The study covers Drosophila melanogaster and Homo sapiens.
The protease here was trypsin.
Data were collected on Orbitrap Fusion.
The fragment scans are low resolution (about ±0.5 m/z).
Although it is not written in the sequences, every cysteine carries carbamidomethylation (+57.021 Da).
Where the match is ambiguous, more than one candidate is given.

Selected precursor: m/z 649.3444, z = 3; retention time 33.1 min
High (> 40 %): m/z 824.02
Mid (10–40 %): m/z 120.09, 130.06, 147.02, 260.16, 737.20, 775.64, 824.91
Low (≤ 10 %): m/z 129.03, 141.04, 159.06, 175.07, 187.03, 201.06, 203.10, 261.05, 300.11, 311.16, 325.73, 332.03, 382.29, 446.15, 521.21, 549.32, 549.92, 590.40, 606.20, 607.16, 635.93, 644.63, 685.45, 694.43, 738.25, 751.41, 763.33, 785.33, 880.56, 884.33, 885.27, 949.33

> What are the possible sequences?
ADLPGRPLELFMCSVLK
Chance of being right: 0.99

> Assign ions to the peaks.
mz,ion
824.02,y14^2
737.20,y6
120.09,Imm-F
147.02,y1
260.16,y2
130.06,y1-17
775.64,y13^2
884.33,y7
880.56,y15^2
187.03,b2
606.20,y5
129.03,y1-18
885.27,y7 13C
738.25,y6 13C
949.33,b9
785.33,b14-18^2
300.11,b3
446.15,y4
159.06,a2